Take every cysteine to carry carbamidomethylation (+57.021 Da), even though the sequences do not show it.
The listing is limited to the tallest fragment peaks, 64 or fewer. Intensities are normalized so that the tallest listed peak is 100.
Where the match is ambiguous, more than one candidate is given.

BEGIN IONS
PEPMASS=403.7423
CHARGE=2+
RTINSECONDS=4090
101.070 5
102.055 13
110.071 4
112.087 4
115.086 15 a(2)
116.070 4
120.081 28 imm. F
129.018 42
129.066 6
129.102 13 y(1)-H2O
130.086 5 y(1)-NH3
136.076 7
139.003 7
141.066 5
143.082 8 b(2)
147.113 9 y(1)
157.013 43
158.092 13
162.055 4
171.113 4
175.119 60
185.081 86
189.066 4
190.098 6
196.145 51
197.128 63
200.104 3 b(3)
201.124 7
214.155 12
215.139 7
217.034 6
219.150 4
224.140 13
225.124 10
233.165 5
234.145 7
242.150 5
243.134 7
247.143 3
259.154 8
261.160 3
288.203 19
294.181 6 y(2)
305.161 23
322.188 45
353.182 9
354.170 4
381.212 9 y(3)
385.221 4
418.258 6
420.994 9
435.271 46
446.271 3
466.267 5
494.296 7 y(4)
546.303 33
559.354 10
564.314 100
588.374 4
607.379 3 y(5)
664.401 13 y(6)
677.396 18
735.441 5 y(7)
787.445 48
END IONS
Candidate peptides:
1. AAGLLSFK (0.90)
Modifications: none | Molecular formula: C38H63N9O10 | Calculated mass: 805.4698 Da | Error: +0.3 ppm | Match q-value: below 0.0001 | Order not fixed by the main ion series: none

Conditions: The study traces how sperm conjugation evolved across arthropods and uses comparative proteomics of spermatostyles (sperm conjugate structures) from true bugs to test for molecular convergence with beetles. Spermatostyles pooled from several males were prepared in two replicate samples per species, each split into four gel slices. Recorded for this sample: organism: Cuerna striata; material: spermatostyles (pooled from several males); extract: SDS-PAGE gel slice, in-gel tryptic digest; fraction: gel slice 2. Protease for the digest: trypsin. MS instrument: Orbitrap Fusion Lumos.